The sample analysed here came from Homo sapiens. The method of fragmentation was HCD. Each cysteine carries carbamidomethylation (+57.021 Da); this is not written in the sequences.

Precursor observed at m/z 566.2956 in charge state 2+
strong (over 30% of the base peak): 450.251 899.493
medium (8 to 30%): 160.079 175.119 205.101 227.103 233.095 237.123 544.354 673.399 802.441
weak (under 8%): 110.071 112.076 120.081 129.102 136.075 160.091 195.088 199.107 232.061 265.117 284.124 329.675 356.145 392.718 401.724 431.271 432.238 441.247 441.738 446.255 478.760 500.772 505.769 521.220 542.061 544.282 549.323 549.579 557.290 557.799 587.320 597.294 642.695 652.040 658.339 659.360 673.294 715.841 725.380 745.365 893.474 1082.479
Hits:
1. MTPEELQKR	very strong
Mods: none
Calculated monoisotopic mass: 1130.5754 Da
Backbone bonds with an ion: 7 of 8
Protein match: Small nuclear ribonucleoprotein Sm D2 (SNRPD2, P62316)
Organism: Homo sapiens
Neutral mass: 1130.577 Da
Annotation:
  175.119 y1+
  199.107 internal TP
  205.101 a2+
  227.103 internal PE
  233.095 b2+
  356.145 internal PEE
  392.718 y6-H2O++
  401.724 y6++
  431.271 y3+
  441.247 y7-H2O++
  441.738 y7-NH3++
  450.251 y7++
  500.772 y8++
  544.354 y4+
  557.290 parent-H2O++
  673.399 y5+
  725.380 internal PEELQK
  802.441 y6+
  899.493 y7+